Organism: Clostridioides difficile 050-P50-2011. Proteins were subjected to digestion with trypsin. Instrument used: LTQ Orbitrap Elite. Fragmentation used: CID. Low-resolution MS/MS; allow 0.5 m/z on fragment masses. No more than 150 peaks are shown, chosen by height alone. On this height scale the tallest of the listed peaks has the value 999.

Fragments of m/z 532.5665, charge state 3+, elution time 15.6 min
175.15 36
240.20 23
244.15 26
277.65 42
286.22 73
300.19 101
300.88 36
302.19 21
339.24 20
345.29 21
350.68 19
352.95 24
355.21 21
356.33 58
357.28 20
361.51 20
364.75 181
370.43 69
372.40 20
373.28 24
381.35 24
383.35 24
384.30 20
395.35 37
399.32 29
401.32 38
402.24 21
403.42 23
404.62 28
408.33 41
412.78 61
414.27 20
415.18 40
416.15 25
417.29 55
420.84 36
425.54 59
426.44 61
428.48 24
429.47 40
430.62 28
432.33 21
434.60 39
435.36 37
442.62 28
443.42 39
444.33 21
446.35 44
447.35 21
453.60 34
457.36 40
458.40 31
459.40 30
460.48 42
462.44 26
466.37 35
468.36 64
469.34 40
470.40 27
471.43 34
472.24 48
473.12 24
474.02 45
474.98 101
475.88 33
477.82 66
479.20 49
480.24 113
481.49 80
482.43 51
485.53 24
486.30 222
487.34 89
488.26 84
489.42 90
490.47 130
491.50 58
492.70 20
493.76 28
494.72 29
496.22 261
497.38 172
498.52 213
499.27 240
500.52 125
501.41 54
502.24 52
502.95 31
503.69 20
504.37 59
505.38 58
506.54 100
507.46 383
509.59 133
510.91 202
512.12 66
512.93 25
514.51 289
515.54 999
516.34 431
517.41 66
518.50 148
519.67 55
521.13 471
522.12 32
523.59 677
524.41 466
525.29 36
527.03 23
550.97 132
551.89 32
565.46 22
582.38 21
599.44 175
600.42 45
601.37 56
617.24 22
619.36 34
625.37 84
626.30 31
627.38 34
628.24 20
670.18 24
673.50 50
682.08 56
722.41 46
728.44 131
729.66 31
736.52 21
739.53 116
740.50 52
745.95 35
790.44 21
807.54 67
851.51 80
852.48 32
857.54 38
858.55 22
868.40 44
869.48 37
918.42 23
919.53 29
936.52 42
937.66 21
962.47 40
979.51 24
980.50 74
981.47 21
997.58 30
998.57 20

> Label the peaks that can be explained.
[(496.22, "y4+"), (625.37, "y5+"), (739.53, "y6+"), (868.40, "y7+"), (499.27, "y8++"), (372.40, "b3+"), (599.44, "b5+"), (300.19, "b5++"), (728.44, "b6+"), (364.75, "b6++"), (857.54, "b7+"), (550.97, "b9++"), (490.47, "y8-H2O++"), (486.30, "b4+ or b8++"), (600.42, "b5+ iso1"), (626.30, "y5+ iso1"), (740.50, "y6+ iso1"), (858.55, "b7+ iso1")]

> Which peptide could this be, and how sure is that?
  KENNIEENEDM[+15.9949]SK	99%

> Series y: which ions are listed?
y4, y5, y6, y7 and y8.

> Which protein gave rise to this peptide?
Tetratricopeptide repeat protein (KRQ00_001485, A0A9P3YNG9), residues 296 to 308; number of other genes with the same peptide: 4.